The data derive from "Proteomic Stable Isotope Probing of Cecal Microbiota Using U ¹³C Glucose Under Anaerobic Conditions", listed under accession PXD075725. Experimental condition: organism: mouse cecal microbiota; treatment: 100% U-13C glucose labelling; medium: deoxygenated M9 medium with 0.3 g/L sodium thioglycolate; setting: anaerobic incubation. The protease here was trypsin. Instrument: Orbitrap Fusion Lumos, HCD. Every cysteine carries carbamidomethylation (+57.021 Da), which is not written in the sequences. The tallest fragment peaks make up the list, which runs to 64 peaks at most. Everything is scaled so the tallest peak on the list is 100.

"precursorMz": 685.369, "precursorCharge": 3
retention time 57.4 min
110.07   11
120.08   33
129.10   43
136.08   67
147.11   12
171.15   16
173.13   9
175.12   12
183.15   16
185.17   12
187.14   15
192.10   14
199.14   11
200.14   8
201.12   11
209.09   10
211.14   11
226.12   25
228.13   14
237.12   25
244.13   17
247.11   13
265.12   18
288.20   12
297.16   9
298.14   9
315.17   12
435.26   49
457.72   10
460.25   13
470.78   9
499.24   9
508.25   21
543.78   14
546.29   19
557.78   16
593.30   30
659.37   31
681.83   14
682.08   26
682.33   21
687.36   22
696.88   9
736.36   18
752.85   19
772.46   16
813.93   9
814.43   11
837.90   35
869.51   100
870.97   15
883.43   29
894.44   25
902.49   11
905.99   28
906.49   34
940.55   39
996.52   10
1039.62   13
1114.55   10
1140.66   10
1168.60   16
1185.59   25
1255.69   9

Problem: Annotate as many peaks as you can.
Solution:
ion	m/z
y1+ +R	175.12
y2+ +I	288.20
y4+ +EE	546.29
y5+ +L	659.37
y6+ +L	772.46
y7+ +P	869.51
y7++	435.26
y8+ +A	940.55
y8++	470.78
y9+ +V	1039.62
y10+ +T	1140.66
y11+ +D	1255.69
y12++ +H	696.88
y14++ +AY	813.93
y16++ +AI	905.99
b2+ +DK	244.13
b3+ +A	315.17
b8++	457.72
b9++ +T	508.25
b10+ +V	1114.55
b10++	557.78
b11+ +A	1185.59
b11++	593.30
b2-H2O+	226.12
b3-H2O+	297.16
b3-NH3+	298.14
b9-H2O++	499.24
internal TV-CO	173.13
internal PL-CO	183.15
internal KA	200.14
internal TV	201.12
internal PL	211.14
Imm-H	110.07
Imm-Y	136.08
y14++ isotope	814.43
y16++ isotope	906.49

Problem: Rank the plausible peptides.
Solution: DKAIAYHDTVAPLLEEIR (confident, 99%)
Likely co-fragmented peptide: VVATLFFEPSTR [z=2] - b2+ 199.14, y4+ 460.25, y6+ 736.36, y7+ 883.43, y8+ 996.52, y10+ 1168.60